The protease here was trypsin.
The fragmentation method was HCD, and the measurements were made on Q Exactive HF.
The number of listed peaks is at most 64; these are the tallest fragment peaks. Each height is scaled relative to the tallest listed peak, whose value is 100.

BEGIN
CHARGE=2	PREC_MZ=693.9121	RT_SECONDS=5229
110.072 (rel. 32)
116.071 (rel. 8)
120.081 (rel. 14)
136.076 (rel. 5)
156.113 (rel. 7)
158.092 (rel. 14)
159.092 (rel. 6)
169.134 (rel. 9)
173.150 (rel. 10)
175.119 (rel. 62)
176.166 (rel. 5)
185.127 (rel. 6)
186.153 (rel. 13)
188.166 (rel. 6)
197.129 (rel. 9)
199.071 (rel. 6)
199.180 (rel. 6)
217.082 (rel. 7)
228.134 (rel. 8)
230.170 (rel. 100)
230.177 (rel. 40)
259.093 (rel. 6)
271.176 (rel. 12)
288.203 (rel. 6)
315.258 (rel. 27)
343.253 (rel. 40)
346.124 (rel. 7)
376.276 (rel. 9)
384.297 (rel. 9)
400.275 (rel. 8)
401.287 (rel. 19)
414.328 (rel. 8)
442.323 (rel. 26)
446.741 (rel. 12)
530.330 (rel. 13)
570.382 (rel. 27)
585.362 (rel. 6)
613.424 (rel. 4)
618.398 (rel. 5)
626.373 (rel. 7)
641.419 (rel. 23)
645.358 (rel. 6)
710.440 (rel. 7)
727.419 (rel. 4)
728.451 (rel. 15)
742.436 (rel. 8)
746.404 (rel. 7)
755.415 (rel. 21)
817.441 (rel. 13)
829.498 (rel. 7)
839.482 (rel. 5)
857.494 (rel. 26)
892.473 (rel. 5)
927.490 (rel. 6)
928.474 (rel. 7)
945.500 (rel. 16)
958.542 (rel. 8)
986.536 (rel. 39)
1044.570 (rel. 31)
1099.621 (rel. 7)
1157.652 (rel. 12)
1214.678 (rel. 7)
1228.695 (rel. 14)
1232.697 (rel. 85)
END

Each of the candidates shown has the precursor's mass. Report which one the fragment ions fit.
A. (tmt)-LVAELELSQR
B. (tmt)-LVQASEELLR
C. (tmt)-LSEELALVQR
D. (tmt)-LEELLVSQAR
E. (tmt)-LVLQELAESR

(tmt)-LVQASEELLR, choice B. b and y ions that find a matching peak: 5 for A, 16 for B, 3 for C, 3 for D and 5 for E.

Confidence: confident
Peak labels: 158.092 y1-NH3, 175.119 y1, 199.071 int. SE-H2O, 217.082 int. SE, 228.134 int. VQ, 230.170 cleaved tag, 259.093 int. EE, 271.176 y2-NH3, 288.203 y2, 315.258 a1, 343.253 b1, 346.124 int. SEE, 401.287 y3, 414.328 a2, 442.323 b2, 530.330 y4, 570.382 b3, 613.424 a4, 641.419 b4, 710.440 b5-H2O, 728.451 b5, 746.404 y6, 817.441 y7, 829.498 a6, 839.482 b6-H2O, 857.494 b6, 927.490 y8-H2O, 928.474 y8-NH3, 945.500 y8, 958.542 a7, 986.536 b7, 1044.570 y9, 1099.621 b8